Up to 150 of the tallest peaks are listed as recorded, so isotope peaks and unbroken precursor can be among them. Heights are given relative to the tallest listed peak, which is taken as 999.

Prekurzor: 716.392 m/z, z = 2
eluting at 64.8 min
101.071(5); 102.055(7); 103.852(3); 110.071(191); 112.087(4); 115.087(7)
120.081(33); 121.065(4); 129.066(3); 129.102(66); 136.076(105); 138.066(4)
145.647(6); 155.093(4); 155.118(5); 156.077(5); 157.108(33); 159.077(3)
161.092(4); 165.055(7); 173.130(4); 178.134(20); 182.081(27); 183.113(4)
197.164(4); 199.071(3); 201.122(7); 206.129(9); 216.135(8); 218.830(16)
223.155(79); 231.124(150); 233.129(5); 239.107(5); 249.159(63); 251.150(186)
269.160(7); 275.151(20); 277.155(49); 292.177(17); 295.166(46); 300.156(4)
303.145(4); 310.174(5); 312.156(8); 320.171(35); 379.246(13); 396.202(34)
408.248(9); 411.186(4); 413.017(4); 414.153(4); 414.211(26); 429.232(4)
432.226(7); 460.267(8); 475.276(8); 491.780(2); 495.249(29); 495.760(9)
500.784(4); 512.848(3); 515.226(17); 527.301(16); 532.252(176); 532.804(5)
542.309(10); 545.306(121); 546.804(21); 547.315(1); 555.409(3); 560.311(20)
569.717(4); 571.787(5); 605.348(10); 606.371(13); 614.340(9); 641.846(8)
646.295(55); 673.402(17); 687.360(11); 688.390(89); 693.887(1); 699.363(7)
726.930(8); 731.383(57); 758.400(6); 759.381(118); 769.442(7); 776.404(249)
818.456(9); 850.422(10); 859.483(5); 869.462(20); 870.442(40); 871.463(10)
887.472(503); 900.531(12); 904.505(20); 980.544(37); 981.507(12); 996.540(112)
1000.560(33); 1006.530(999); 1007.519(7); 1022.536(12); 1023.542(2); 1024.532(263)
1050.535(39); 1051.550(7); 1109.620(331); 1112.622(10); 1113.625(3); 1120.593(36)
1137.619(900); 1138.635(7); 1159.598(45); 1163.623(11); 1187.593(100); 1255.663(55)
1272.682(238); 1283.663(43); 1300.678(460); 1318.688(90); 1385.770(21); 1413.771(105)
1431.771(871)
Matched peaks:
  295.166 y2 +YL
  408.248 y3 +L
  545.306 y4 +H
  673.402 y5 +K
  900.531 y7 +NL
  1112.622 y9 +PD
  320.171 b2 +RY
  532.252 b4 +PD
  646.295 b5 +N
  759.381 b6 +L
  887.472 b7 +K
  1024.532 b8 +H
  1137.619 b9 +L
  1300.678 b10 +Y
  277.155 y2-H2O
  527.301 y4-H2O
  303.145 b2-NH3
  515.226 b4-NH3
  869.462 b7-H2O
  870.442 b7-NH3
  1006.530 b8-H2O
  1120.593 b9-NH3
  560.311 b9-H2O²⁺
  1283.663 b10-NH3
  641.846 b10-H2O²⁺
  292.177 a2
  731.383 a6
  859.483 a7
  996.540 a8
  1109.620 a9
  1272.682 a10
  1431.771 p
  223.155 internal HL-CO
  251.150 internal HL
  379.246 internal LKH
  414.211 internal HLY
  542.309 internal KHLY
  110.071 imm. H
  112.087 imm. R-NH3
  136.076 imm. Y
  1113.625 y9+i
First choice: RYPDNLKHLYL (99%)
PTMs: none; Elemental formula: C67H102N18O17; Monoisotopic mass: 1430.7670 Da; Intensity explained: 78%; Bond coverage: 8 of 10; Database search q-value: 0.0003; Neutral mass: 1430.769 Da

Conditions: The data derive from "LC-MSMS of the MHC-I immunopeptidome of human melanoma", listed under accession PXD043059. Sample from Homo sapiens. Sample details: extract: MHC class I immunoprecipitated peptides. Protease: none. Instrument of acquisition: orbitrap.